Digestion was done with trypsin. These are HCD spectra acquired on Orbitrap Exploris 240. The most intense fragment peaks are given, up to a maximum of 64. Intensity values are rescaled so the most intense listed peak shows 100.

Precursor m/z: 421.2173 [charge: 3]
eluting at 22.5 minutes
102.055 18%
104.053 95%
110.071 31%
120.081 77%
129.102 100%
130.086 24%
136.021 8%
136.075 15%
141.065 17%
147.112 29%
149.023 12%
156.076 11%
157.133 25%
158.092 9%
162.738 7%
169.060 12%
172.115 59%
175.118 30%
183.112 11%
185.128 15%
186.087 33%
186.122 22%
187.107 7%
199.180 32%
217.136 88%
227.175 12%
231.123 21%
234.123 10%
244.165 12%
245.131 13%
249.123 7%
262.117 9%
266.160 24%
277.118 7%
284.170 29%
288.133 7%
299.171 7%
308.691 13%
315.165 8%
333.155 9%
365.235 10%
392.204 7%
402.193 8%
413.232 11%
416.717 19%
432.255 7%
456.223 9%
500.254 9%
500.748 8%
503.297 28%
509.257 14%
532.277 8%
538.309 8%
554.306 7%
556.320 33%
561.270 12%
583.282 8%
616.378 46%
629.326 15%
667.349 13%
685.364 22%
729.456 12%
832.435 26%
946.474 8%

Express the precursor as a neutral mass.
1260.630 Da [(m/z − 1.00728) × 3].

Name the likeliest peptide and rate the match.
MLANFESGKHK
Probability correct: 0.99
Competing matches: n/a

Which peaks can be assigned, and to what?
102.055 -> immonium E, 104.053 -> immonium M, 110.071 -> immonium H, 120.081 -> immonium F, 129.102 -> y_1-H2O, 130.086 -> y_1-NH3, 147.112 -> y_1, 157.133 -> int(LA-CO), 158.092 -> int(AN-CO), 185.128 -> int(LA), 186.087 -> int(AN), 186.122 -> int(GK), 217.136 -> a_2, 234.123 -> int(NF-CO), 245.131 -> b_2, 249.123 -> int(FE-CO), 262.117 -> int(NF), 266.160 -> y_2-H2O, 277.118 -> int(FE), 284.170 -> y_2, 299.171 -> int(LAN), 333.155 -> int(ANF), 416.717 -> y_7^2, 500.254 -> y_9-H2O^2, 500.748 -> y_9-NH3^2, 509.257 -> y_9^2, 538.309 -> y_5-H2O, 556.320 -> y_5, 667.349 -> y_6-H2O, 685.364 -> y_6, 832.435 -> y_7, 946.474 -> y_8

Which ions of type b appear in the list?
b2.

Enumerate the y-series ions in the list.
y1, y2, y5, y6, y7, y8 and y9.

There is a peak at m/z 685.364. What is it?
m/z 685.364: y_6, the last 6 residues (ESGKHK), charge 1+.